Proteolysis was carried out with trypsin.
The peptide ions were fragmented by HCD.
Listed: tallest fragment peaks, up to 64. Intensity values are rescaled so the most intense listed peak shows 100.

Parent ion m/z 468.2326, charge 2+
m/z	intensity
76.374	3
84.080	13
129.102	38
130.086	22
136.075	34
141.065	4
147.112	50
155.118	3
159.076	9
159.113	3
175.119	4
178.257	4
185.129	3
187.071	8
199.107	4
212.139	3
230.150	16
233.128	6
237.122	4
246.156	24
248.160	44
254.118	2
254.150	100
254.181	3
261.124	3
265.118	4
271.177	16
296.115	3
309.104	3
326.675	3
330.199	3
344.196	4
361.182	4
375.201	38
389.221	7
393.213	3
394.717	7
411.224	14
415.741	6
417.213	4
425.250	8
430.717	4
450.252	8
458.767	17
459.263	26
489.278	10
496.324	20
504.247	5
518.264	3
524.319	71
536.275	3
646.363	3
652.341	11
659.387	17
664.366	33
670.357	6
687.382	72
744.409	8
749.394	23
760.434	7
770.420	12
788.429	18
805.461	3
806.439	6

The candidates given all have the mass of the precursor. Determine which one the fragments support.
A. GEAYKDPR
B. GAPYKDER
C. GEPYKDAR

Selected: C, GEPYKDAR. b and y ions matched: 4 for A, 1 for B and 9 for C.

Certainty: very strong, 99%
Assigned peaks: imm. K-NH3 = 84.080 | imm. Y = 136.075 | a2 = 159.076 | y1 = 175.119 | b2 = 187.071 | y2 = 246.156 | y5++ = 326.675 | y3 = 361.182 | y6++ = 375.201 | y7-H2O++ = 430.717 | y4 = 489.278 | y5 = 652.341 | y6 = 749.394